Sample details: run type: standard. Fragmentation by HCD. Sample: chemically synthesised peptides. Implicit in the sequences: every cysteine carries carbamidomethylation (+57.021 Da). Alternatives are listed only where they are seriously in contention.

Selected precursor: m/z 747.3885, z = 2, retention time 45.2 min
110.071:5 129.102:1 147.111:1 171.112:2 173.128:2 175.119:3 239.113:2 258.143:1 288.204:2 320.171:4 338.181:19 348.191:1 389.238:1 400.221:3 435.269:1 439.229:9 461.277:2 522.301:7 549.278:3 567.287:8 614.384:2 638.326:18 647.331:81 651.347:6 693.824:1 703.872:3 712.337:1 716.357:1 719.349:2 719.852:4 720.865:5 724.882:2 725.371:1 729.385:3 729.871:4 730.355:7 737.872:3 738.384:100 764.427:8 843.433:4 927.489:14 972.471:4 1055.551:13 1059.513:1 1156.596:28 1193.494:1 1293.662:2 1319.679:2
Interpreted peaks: y1+ = 175.12, y2+ = 288.20, y3+ = 435.27, y4+ = 522.30, y5+ = 651.35, y6+ = 764.43, y7+ = 927.49, y8+ = 1055.55, y9+ = 1156.60, y10+ = 1293.66, y10++ = 647.33, y11++ = 703.87, b3+ = 338.18, b4+ = 439.23, b5+ = 567.29, b6+ = 730.36, b7+ = 843.43, b8+ = 972.47, b9+ = 1059.51, y10-H2O++ = 638.33, b3-H2O+ = 320.17, b5-H2O+ = 549.28, b6-H2O+ = 712.34, a2+ = 173.13, prec-H2O++ = 738.38, internal-HT = 239.11, internal-SFL = 348.19, H immonium = 110.07
Sequence: SLHTQYLESFLR (near certain, 99%)
Molecular formula: C68H104N18O20
Intensity explained: 89%
Bond coverage: 11 of 11
Observed mass: 1492.762 Da